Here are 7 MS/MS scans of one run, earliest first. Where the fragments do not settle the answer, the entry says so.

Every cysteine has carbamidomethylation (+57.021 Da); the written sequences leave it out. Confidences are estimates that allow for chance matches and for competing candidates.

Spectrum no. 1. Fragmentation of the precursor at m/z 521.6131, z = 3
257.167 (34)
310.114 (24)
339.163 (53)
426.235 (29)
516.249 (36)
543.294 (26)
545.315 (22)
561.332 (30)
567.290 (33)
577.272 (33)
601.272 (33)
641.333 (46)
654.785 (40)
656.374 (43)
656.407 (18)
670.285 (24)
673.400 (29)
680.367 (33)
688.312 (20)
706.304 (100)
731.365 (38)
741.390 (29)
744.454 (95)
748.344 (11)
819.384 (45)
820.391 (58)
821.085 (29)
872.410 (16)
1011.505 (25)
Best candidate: LKGFNLAIEDMSPK
Assignment confidence: fairly high, 90%
Calculated mass: 1561.8174 Da
Neutral mass: 1561.817 Da
Fragment annotation:
257.167 (34) = none
310.114 (24) = none
339.163 (53) = none
426.235 (29) = none
516.249 (36) = none
543.294 (26) = b(5)-NH3
545.315 (22) = none
561.332 (30) = none
567.290 (33) = none
577.272 (33) = y(5)
601.272 (33) = none
641.333 (46) = none
654.785 (40) = none
656.374 (43) = b(6)-NH3
656.407 (18) = none
670.285 (24) = none
673.400 (29) = b(6)
680.367 (33) = none
688.312 (20) = none
706.304 (100) = y(6)
731.365 (38) = none
741.390 (29) = none
744.454 (95) = b(7)
748.344 (11) = none
819.384 (45) = y(7)
820.391 (58) = none
821.085 (29) = none
872.410 (16) = y(8)-H2O
1011.505 (25) = none

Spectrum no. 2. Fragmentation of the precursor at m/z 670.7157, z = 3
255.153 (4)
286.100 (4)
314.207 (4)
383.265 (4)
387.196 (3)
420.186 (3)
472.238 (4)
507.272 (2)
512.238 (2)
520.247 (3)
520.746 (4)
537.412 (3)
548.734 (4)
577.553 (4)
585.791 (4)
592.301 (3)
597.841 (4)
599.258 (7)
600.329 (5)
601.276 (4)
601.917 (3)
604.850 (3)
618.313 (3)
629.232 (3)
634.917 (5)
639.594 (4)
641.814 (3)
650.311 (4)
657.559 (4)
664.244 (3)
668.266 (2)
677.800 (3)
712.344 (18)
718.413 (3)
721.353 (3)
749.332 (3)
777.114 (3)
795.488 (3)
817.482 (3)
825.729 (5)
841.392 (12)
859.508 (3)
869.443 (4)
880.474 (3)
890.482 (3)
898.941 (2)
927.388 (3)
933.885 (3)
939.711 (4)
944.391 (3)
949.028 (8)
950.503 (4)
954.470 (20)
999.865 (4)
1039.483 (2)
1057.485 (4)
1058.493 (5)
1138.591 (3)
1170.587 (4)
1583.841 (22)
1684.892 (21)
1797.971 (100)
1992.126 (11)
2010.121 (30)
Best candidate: IVLTGNPVRQDLIDIDTK
Assignment confidence: fairly high, 90%
Calculated mass: 2009.1157 Da
Species: Flavobacterium johnsoniae
Neutral mass: 2009.125 Da
Fragment annotation:
255.153 (4) = none
286.100 (4) = none
314.207 (4) = internal VLT
383.265 (4) = none
387.196 (3) = none
420.186 (3) = none
472.238 (4) = none
507.272 (2) = none
512.238 (2) = none
520.247 (3) = none
520.746 (4) = none
537.412 (3) = none
548.734 (4) = none
577.553 (4) = none
585.791 (4) = none
592.301 (3) = none
597.841 (4) = none
599.258 (7) = none
600.329 (5) = y(10)-NH3++
601.276 (4) = none
601.917 (3) = none
604.850 (3) = none
618.313 (3) = none
629.232 (3) = none
634.917 (5) = none
639.594 (4) = none
641.814 (3) = none
650.311 (4) = none
657.559 (4) = none
664.244 (3) = none
668.266 (2) = none
677.800 (3) = none
712.344 (18) = none
718.413 (3) = none
721.353 (3) = none
749.332 (3) = none
777.114 (3) = none
795.488 (3) = none
817.482 (3) = y(7)
825.729 (5) = none
841.392 (12) = none
859.508 (3) = none
869.443 (4) = none
880.474 (3) = none
890.482 (3) = y(16)-H2O++
898.941 (2) = none
927.388 (3) = none
933.885 (3) = none
939.711 (4) = none
944.391 (3) = none
949.028 (8) = y(17)++
950.503 (4) = none
954.470 (20) = none
999.865 (4) = none
1039.483 (2) = none
1057.485 (4) = none
1058.493 (5) = none
1138.591 (3) = none
1170.587 (4) = none
1583.841 (22) = y(14)
1684.892 (21) = y(15)
1797.971 (100) = y(16)
1992.126 (11) = none
2010.121 (30) = prec

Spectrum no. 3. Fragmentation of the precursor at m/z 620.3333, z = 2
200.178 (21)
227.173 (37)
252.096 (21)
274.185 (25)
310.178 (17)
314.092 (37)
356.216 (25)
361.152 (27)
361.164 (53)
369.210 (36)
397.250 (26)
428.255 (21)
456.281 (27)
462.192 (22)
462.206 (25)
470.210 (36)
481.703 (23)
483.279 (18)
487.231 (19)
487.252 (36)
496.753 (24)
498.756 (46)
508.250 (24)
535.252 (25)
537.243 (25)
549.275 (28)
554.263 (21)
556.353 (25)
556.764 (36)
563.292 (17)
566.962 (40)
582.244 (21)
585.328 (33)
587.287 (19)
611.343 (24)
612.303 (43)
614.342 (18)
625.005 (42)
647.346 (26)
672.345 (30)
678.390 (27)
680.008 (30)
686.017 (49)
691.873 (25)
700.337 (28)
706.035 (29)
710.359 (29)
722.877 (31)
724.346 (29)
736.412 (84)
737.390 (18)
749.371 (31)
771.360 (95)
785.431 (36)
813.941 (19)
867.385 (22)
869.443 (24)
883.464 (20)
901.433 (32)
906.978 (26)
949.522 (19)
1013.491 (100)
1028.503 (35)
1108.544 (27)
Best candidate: LILEAFQDYK
Assignment confidence: fairly high, 90%
Calculated mass: 1238.6547 Da
Neutral mass: 1238.652 Da
Fragment annotation:
200.178 (21) = none
227.173 (37) = b(2)
252.096 (21) = none
274.185 (25) = none
310.178 (17) = y(2)
314.092 (37) = none
356.216 (25) = none
361.152 (27) = none
361.164 (53) = none
369.210 (36) = none
397.250 (26) = none
428.255 (21) = none
456.281 (27) = none
462.192 (22) = none
462.206 (25) = none
470.210 (36) = none
481.703 (23) = none
483.279 (18) = none
487.231 (19) = none
487.252 (36) = none
496.753 (24) = none
498.756 (46) = none
508.250 (24) = none
535.252 (25) = y(4)-H2O
537.243 (25) = none
549.275 (28) = none
554.263 (21) = none
556.353 (25) = none
556.764 (36) = none
563.292 (17) = none
566.962 (40) = none
582.244 (21) = none
585.328 (33) = none
587.287 (19) = none
611.343 (24) = none
612.303 (43) = none
614.342 (18) = none
625.005 (42) = none
647.346 (26) = none
672.345 (30) = none
678.390 (27) = none
680.008 (30) = none
686.017 (49) = none
691.873 (25) = none
700.337 (28) = y(5)
706.035 (29) = none
710.359 (29) = none
722.877 (31) = none
724.346 (29) = none
736.412 (84) = none
737.390 (18) = none
749.371 (31) = none
771.360 (95) = y(6)
785.431 (36) = none
813.941 (19) = none
867.385 (22) = none
869.443 (24) = none
883.464 (20) = none
901.433 (32) = none
906.978 (26) = none
949.522 (19) = none
1013.491 (100) = y(8)
1028.503 (35) = none
1108.544 (27) = none

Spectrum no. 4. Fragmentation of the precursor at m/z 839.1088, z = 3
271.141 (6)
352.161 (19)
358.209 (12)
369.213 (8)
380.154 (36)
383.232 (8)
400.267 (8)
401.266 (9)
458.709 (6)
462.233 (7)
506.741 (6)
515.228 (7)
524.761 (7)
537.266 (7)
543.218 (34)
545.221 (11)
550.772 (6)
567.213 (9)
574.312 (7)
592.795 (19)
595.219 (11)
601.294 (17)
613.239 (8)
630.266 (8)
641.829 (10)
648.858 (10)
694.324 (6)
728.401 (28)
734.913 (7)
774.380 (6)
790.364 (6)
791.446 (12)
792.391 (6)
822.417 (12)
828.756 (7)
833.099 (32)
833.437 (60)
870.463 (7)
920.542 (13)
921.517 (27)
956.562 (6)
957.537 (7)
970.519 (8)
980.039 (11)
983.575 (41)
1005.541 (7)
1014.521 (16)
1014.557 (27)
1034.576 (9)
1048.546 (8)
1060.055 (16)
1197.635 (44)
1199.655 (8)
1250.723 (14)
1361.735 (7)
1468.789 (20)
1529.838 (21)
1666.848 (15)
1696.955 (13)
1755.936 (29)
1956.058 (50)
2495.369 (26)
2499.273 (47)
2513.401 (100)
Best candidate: QPGNYSISSLATVYNALHLAGGPGK
Assignment confidence: fairly high, 90%
Calculated mass: 2514.2867 Da
Neutral mass: 2514.305 Da
Fragment annotation:
271.141 (6) = none
352.161 (19) = none
358.209 (12) = y(4)
369.213 (8) = none
380.154 (36) = b(4)-NH3
383.232 (8) = none
400.267 (8) = none
401.266 (9) = none
458.709 (6) = none
462.233 (7) = internal YNAL
506.741 (6) = none
515.228 (7) = none
524.761 (7) = none
537.266 (7) = none
543.218 (34) = b(5)-NH3
545.221 (11) = none
550.772 (6) = none
567.213 (9) = none
574.312 (7) = none
592.795 (19) = none
595.219 (11) = none
601.294 (17) = none
613.239 (8) = none
630.266 (8) = none
641.829 (10) = none
648.858 (10) = y(13)++
694.324 (6) = none
728.401 (28) = none
734.913 (7) = y(15)++
774.380 (6) = none
790.364 (6) = none
791.446 (12) = y(16)++
792.391 (6) = none
822.417 (12) = none
828.756 (7) = none
833.099 (32) = prec-H2O+++
833.437 (60) = prec-NH3+++
870.463 (7) = none
920.542 (13) = y(10)
921.517 (27) = none
956.562 (6) = none
957.537 (7) = none
970.519 (8) = none
980.039 (11) = none
983.575 (41) = none
1005.541 (7) = none
1014.521 (16) = none
1014.557 (27) = none
1034.576 (9) = y(11)
1048.546 (8) = none
1060.055 (16) = y(21)++
1197.635 (44) = y(12)
1199.655 (8) = none
1250.723 (14) = none
1361.735 (7) = none
1468.789 (20) = y(15)
1529.838 (21) = none
1666.848 (15) = none
1696.955 (13) = none
1755.936 (29) = y(18)
1956.058 (50) = y(20)
2495.369 (26) = none
2499.273 (47) = none
2513.401 (100) = none
Likely also present: RLDFPVLAAPAVTFGDITEVPKR, 3+, precursor 838.13. Ions: y(3) 400.267, y(8) 957.537, b(9) 983.575, y(9) 1014.557, b(12) 1250.723, y(14) 1529.838

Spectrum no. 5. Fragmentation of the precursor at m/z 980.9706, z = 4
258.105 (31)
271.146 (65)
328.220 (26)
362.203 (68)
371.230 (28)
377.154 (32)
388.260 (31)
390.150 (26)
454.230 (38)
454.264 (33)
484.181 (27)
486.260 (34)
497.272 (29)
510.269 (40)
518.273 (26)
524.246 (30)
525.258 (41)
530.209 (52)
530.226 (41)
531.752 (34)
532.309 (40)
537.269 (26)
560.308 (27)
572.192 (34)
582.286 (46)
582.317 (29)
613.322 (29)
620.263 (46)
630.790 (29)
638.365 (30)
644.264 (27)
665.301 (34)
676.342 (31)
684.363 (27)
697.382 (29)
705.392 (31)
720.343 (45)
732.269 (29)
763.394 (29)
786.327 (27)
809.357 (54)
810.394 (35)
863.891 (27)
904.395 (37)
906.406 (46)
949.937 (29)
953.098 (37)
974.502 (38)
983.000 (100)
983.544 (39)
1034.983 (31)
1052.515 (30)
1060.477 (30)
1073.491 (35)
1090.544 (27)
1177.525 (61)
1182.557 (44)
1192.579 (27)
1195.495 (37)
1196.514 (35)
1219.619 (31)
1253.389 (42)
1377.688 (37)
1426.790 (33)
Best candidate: FLAWDSWSAMPYDATTIQTATPATLEAGNDYVAQSK
Assignment confidence: low, 60%
Neutral mass: 3919.853 Da
Fragment annotation:
258.105 (31) = none
271.146 (65) = none
328.220 (26) = none
362.203 (68) = y(3)
371.230 (28) = none
377.154 (32) = none
388.260 (31) = none
390.150 (26) = none
454.230 (38) = none
454.264 (33) = none
484.181 (27) = none
486.260 (34) = none
497.272 (29) = none
510.269 (40) = none
518.273 (26) = b(4)
524.246 (30) = none
525.258 (41) = none
530.209 (52) = none
530.226 (41) = none
531.752 (34) = none
532.309 (40) = y(5)
537.269 (26) = none
560.308 (27) = none
572.192 (34) = none
582.286 (46) = none
582.317 (29) = none
613.322 (29) = none
620.263 (46) = none
630.790 (29) = none
638.365 (30) = none
644.264 (27) = none
665.301 (34) = none
676.342 (31) = none
684.363 (27) = none
697.382 (29) = none
705.392 (31) = none
720.343 (45) = b(6)
732.269 (29) = none
763.394 (29) = none
786.327 (27) = none
809.357 (54) = none
810.394 (35) = y(7)
863.891 (27) = none
904.395 (37) = none
906.406 (46) = b(7)
949.937 (29) = none
953.098 (37) = none
974.502 (38) = none
983.000 (100) = y(19)++
983.544 (39) = none
1034.983 (31) = none
1052.515 (30) = y(10)
1060.477 (30) = none
1073.491 (35) = none
1090.544 (27) = none
1177.525 (61) = b(10)-H2O
1182.557 (44) = none
1192.579 (27) = none
1195.495 (37) = none
1196.514 (35) = none
1219.619 (31) = none
1253.389 (42) = none
1377.688 (37) = y(13)-H2O
1426.790 (33) = none

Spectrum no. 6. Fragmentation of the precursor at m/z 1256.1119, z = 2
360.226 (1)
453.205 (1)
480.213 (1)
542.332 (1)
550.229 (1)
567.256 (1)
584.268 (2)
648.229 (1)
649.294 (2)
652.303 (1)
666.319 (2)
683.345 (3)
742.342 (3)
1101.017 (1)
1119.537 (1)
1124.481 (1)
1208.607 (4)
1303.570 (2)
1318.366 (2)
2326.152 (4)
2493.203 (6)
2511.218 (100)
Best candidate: NANNGLVNFDIMGPSFMFNIAPK
Assignment confidence: low, 60%
Neutral mass: 2510.209 Da
Fragment annotation:
360.226 (1) = none
453.205 (1) = none
480.213 (1) = none
542.332 (1) = y(5)
550.229 (1) = none
567.256 (1) = b(6)-NH3
584.268 (2) = b(6)
648.229 (1) = none
649.294 (2) = none
652.303 (1) = none
666.319 (2) = b(7)-NH3
683.345 (3) = b(7)
742.342 (3) = none
1101.017 (1) = none
1119.537 (1) = none
1124.481 (1) = none
1208.607 (4) = y(11)
1303.570 (2) = none
1318.366 (2) = none
2326.152 (4) = y(21)
2493.203 (6) = none
2511.218 (100) = prec

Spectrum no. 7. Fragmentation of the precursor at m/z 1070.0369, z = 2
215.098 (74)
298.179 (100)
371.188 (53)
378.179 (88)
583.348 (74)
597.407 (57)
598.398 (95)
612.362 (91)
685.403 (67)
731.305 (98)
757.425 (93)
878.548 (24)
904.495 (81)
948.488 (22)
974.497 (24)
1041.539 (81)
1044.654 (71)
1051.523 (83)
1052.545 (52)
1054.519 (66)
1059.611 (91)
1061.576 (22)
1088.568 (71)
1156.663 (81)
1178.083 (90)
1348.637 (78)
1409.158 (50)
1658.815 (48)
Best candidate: DVVGLVGGDYIPFNFLEER
Assignment confidence: low, 60%
Neutral mass: 2138.059 Da
Fragment annotation:
215.098 (74) = b(2)
298.179 (100) = none
371.188 (53) = b(4)
378.179 (88) = none
583.348 (74) = b(6)
597.407 (57) = none
598.398 (95) = none
612.362 (91) = none
685.403 (67) = none
731.305 (98) = none
757.425 (93) = none
878.548 (24) = none
904.495 (81) = none
948.488 (22) = none
974.497 (24) = none
1041.539 (81) = none
1044.654 (71) = none
1051.523 (83) = y(8)
1052.545 (52) = none
1054.519 (66) = none
1059.611 (91) = none
1061.576 (22) = none
1088.568 (71) = b(11)
1156.663 (81) = none
1178.083 (90) = none
1348.637 (78) = none
1409.158 (50) = none
1658.815 (48) = none

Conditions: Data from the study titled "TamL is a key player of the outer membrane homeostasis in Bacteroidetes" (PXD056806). Organism(s): Flavobacterium johnsoniae. Sample details: medium: CYE medium. For digestion, trypsin was used. The data come from timsTOF Pro.